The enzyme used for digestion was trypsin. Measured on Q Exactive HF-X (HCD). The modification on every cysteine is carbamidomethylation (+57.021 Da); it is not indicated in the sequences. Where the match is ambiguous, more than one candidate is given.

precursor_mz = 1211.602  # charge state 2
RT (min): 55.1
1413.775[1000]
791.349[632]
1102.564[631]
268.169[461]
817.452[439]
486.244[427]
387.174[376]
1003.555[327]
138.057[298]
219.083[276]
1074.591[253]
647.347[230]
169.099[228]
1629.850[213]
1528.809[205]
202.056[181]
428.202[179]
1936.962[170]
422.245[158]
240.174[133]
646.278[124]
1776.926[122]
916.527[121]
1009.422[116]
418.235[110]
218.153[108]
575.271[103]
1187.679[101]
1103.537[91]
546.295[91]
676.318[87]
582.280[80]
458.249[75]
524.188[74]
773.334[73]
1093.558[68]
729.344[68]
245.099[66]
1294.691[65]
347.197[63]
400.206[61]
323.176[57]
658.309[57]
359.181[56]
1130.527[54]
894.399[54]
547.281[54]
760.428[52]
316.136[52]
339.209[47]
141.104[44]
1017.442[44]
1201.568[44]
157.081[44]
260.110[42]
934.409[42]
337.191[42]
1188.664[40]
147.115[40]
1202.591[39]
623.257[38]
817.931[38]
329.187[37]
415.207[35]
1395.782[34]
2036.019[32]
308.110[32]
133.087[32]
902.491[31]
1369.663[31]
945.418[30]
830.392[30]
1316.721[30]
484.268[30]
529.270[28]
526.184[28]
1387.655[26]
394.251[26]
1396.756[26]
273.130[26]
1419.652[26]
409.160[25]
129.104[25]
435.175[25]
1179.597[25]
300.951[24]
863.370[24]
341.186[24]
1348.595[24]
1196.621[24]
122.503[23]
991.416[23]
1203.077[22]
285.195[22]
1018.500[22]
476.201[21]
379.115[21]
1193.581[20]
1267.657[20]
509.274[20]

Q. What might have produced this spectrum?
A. AM(+15.99)PAVCFTDPELASVGLTQAEAK - 0.99

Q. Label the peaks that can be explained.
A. 147.12 y(1) | 218.15 y(2) | 347.20 y(3) | 418.24 y(4) | 546.30 y(5) | 647.35 y(6) | 760.43 y(7) | 817.45 y(8) | 916.53 y(9) | 1003.56 y(10) | 1074.59 y(11) | 1187.68 y(12) | 1316.72 y(13) | 1413.78 y(14) | 1528.81 y(15) | 1629.85 y(16) | 1776.93 y(17) | 1936.96 y(18) | 2036.02 y(19) | 1102.56 y(21)^2 | 219.08 b(2) | 316.14 b(3) | 387.17 b(4) | 486.24 b(5) | 646.28 b(6) | 894.40 b(8) | 1009.42 b(9) | 1419.65 b(13) | 129.10 y(1)-H2O | 329.19 y(3)-H2O | 529.27 y(5)-NH3 | 1396.76 y(14)-NH3 | 1093.56 y(21)-H2O^2 | 323.18 b(4)-CH4SO | 422.25 b(5)-CH4SO | 582.28 b(6)-CH4SO | 729.34 b(7)-CH4SO | 830.39 b(8)-CH4SO | 991.42 b(9)-H2O | 359.18 a(4) | 458.25 a(5) | 1179.60 parent-CH4SO^2 | 1202.59 parent-H2O^2 | 1203.08 parent-NH3^2 | 141.10 int PA-CO | 169.10 int PA | 245.10 int M(+15.99)P | 260.11 int VC | 268.17 int PAV | 308.11 int CF | 409.16 int CFT | 415.21 int M(+15.99)PAV | 428.20 int PAVC | 524.19 int CFTD | 575.27 int PAVCF | 676.32 int PAVCFT